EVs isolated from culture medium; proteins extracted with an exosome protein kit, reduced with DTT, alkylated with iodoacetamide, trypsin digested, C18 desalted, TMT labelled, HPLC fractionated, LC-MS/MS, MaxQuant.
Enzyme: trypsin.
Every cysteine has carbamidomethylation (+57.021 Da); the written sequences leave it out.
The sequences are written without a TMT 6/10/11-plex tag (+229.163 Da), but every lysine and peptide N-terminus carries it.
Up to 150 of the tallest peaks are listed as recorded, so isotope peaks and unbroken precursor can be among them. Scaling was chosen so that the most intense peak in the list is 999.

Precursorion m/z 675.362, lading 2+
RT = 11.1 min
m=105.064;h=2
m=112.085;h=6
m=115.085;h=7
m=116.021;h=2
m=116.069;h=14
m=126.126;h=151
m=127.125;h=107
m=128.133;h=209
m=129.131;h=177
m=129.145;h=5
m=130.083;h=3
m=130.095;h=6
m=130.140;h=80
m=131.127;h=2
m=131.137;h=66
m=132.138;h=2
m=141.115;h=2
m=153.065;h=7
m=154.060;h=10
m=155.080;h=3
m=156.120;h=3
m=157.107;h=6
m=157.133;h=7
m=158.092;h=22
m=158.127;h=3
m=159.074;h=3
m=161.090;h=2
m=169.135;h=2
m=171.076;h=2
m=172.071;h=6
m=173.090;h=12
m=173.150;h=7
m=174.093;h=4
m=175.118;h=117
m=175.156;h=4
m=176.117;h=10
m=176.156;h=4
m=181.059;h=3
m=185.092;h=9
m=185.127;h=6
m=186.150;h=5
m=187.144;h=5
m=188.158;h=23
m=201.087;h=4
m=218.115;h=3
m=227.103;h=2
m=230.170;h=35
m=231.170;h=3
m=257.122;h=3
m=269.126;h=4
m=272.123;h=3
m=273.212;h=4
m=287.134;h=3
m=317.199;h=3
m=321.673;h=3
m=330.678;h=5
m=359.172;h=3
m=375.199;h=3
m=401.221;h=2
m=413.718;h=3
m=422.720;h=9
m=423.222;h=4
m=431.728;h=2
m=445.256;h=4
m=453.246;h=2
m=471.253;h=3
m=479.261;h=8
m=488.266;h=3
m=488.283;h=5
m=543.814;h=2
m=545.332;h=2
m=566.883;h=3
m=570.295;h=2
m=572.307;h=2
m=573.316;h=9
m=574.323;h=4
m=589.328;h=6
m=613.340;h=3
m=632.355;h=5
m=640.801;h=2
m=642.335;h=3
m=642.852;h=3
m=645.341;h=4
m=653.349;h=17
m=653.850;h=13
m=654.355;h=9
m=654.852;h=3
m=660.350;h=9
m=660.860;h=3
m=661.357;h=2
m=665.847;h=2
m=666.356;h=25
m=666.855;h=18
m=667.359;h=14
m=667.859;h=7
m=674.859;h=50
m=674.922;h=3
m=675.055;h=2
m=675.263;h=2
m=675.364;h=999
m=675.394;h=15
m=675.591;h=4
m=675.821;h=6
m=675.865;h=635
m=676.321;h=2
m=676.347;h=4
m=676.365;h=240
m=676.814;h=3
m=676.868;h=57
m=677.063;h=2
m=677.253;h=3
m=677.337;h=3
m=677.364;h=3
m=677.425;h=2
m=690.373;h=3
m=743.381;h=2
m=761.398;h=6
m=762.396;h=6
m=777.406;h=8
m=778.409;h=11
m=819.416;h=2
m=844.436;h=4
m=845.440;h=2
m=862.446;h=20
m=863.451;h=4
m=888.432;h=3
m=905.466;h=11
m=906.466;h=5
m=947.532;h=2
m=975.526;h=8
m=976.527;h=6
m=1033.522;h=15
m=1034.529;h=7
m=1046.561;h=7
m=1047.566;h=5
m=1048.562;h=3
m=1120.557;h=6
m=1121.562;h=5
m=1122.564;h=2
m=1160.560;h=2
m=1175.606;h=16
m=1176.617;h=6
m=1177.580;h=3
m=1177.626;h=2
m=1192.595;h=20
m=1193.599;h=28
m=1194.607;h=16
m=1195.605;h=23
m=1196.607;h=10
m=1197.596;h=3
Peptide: SQQSTTLAER
Reliability: very strong, 99%
Cleavages seen: 9 of 9 | From protein: PBP_domain domain-containing protein (HaLaN_06440, A0A699YL73) | Neutral mass: 1348.709 Da
Annotated peaks:
* 175.118 = y(1)+
* 375.199 = y(3)+
* 488.283 = y(4)+
* 589.328 = y(5)+
* 690.373 = y(6)+
* 777.406 = y(7)+
* 905.466 = y(8)+
* 1033.522 = y(9)+
* 317.199 = b(1)+
* 445.256 = b(2)+
* 573.316 = b(3)+
* 660.350 = b(4)+
* 761.398 = b(5)+
* 862.446 = b(6)+
* 975.526 = b(7)+
* 1046.561 = b(8)+
* 1175.606 = b(9)+
* 157.107 = y(1)-H2O+
* 158.092 = y(1)-NH3+
* 287.134 = y(2)-NH3+
* 471.253 = y(4)-NH3+
* 572.307 = y(5)-NH3+
* 888.432 = y(8)-NH3+
* 642.335 = b(4)-H2O+
* 743.381 = b(5)-H2O+
* 844.436 = b(6)-H2O+
* 632.355 = a(4)+
* 947.532 = a(7)+
* 666.356 = prec-H2O++
* 675.364 = prec++
* 157.133 = internal-LA-CO
* 173.090 = internal-AE-CO
* 185.127 = internal-LA
* 201.087 = internal-AE
* 257.122 = internal-QQ
* 112.085 = immonium R-NH3
* 230.170 = tag ion
* 126.126 = reporter
* 127.125 = reporter
* 128.133 = reporter
* 129.131 = reporter
* 129.145 = reporter
* 130.140 = reporter
* 131.137 = reporter
* 574.323 = b(3)+ 13C
* 661.357 = b(4)+ 13C
* 666.855 = prec-H2O++ 13C
* 667.359 = prec-H2O++ 13C2
* 667.859 = prec-H2O++ 13C3
* 762.396 = b(5)+ 13C
* 845.440 = b(6)-H2O+ 13C
* 863.451 = b(6)+ 13C
* 906.466 = y(8)+ 13C
* 976.527 = b(7)+ 13C
* 1034.529 = y(9)+ 13C
* 1047.566 = b(8)+ 13C
* 1048.562 = b(8)+ 13C2
* 1176.617 = b(9)+ 13C
* 1177.626 = b(9)+ 13C2